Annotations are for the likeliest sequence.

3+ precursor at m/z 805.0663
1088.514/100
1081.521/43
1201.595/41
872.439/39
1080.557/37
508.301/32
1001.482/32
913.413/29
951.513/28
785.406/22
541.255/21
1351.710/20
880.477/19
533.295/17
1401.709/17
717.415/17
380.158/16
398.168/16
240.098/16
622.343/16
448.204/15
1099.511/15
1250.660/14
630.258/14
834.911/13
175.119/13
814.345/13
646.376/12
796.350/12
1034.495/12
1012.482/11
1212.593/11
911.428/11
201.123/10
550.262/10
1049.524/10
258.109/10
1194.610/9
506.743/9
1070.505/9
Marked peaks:
m/z 175.119: y1
m/z 508.301: y4
m/z 622.343: y5
m/z 785.406: y6
m/z 872.439: y7
m/z 1001.482: y8
m/z 1088.514: y9
m/z 1201.595: y10
m/z 1401.709: y12
m/z 630.258: b5
m/z 814.345: b7
m/z 913.413: b8
m/z 1012.482: b9
m/z 1099.511: b10
m/z 1212.593: b11
m/z 1070.505: b19^2
m/z 201.123: int SL
m/z 240.098: int EQ-H2O
m/z 258.109: int EQ
Plausible peptides:
* TPEQC[Propionamide]PSVVSLLSESYNPHVR	65%
Precursor neutral mass: 2412.177 Da

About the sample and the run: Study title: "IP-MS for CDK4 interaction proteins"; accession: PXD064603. This one is from Homo sapiens. Flag immunoprecipitation-mass spectrometry was used to find proteins that interact with CDK4, seeking deubiquitinases that control CDK4 stability. HEK-293T cells were transfected with Flag-tagged CDK4 or an empty Flag vector and the anti-Flag pull-downs were compared. Sample conditions: strain: HEK-293T; material: cells; genotype: Flag-CDK4 overexpression; treatment: anti-Flag immunoprecipitation; time: 48 h after transfection; extract: Flag M2-agarose pull-down, SDS-PAGE. The protein sample was treated with trypsin for digestion. The fragmentation method was HCD, and the measurements were made on Orbitrap Fusion Lumos.